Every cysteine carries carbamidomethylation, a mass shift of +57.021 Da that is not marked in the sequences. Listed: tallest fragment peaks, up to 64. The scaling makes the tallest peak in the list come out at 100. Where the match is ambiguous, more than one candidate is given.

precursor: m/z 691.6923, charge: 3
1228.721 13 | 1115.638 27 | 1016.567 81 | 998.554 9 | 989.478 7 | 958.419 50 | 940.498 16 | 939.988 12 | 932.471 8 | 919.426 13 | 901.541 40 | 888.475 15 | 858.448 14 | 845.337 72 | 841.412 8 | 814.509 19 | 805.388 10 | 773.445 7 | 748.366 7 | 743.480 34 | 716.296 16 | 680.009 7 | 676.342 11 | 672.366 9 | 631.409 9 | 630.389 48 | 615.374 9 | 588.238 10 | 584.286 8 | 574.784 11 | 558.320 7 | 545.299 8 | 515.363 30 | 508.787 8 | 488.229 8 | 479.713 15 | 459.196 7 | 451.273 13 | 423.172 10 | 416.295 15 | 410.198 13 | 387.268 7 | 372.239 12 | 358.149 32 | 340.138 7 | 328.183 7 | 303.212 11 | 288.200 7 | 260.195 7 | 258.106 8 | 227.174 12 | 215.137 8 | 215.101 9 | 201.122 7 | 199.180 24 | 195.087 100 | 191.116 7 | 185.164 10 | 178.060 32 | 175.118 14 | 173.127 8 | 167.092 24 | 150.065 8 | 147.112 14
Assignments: 147.112 (y1) | 167.092 (a2) | 195.087 (b2) | 215.101 (int VD) | 258.106 (int EGA) | 303.212 (y2) | 328.183 (int LVD) | 340.138 (b3-H2O) | 358.149 (b3) | 372.239 (y6 2+) | 416.295 (y3) | 423.172 (b8 2+) | 451.273 (y8 2+) | 459.196 (b4) | 479.713 (b9 2+) | 508.787 (y9 2+) | 515.363 (y4) | 558.320 (y10 2+) | 588.238 (b5) | 630.389 (y5) | 716.296 (b7) | 814.509 (y7) | 845.337 (b8) | 901.541 (y8) | 939.988 (y17 2+) | 958.419 (b9) | 998.554 (y9-H2O) | 1016.567 (y9) | 1115.638 (y10) | 1228.721 (y11)
Top candidate: GHYTEGAELVDSALDVIRK
Estimated probability: 0.99
Also possible: nothing close
Modifications: none
Chemical formula: C90H145N25O31
Monoisotopic mass: 2072.0538 Da
Mass error: +0.6 ppm
Explained intensity: 66%
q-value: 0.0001
Protein: Tubulin beta chain (TRIADDRAFT_22309, B3RS67)

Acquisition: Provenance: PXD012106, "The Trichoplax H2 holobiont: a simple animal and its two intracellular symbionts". The material is from Trichoplax sp. H2. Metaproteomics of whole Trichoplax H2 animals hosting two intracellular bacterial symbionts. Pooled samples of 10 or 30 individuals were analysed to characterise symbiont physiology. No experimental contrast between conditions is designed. Sample conditions: material: whole animals. The protease here was trypsin. Fragmentation by HCD; spectra measured on Q Exactive.